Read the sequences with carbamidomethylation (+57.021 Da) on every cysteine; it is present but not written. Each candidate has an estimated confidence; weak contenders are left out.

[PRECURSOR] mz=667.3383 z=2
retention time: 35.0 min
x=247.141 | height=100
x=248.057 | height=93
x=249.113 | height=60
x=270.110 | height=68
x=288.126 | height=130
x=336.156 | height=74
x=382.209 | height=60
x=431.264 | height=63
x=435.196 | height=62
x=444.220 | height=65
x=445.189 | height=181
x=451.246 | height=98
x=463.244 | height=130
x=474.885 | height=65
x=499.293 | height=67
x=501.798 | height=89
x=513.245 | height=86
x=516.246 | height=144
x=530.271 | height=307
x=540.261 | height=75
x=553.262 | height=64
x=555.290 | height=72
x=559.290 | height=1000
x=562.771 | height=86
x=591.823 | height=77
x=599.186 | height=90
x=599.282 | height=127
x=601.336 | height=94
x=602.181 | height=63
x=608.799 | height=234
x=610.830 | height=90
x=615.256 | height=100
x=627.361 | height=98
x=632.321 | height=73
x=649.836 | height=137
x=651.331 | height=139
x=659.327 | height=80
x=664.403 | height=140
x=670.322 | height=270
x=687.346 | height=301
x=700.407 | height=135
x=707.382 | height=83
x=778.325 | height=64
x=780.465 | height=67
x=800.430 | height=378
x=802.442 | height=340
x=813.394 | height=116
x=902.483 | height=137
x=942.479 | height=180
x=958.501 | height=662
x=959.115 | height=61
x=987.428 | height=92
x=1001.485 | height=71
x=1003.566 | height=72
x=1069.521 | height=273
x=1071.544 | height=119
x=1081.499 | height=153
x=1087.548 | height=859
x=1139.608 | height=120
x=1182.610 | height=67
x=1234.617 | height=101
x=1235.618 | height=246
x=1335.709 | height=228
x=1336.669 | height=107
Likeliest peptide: VFEGTIQPEWK 0.99
Formula: C63H92N14O18
Theoretical neutral mass: 1332.6714 Da
Precursor mass error: -7.0 ppm
Matched intensity: 45%
Bond coverage: 8 of 10
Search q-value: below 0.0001
Residues whose order the peaks leave open: P8-E9, W10-K11
Annotation: 247.141 b2; 444.220 y3-H2O; 451.246 y7++; 516.246 b5-H2O; 559.290 y4; 608.799 y10-H2O++; 670.322 y5-NH3; 687.346 y5; 800.430 y6; 958.501 y8; 1001.485 b9; 1069.521 y9-H2O; 1087.548 y9; 1234.617 y10

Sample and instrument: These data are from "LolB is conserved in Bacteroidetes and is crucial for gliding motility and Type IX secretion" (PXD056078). Biological source: Flavobacterium johnsoniae. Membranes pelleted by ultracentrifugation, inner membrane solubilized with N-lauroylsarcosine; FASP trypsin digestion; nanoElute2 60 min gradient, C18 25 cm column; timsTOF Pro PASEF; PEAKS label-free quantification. Digested with trypsin. Spectrometer: timsTOF Pro.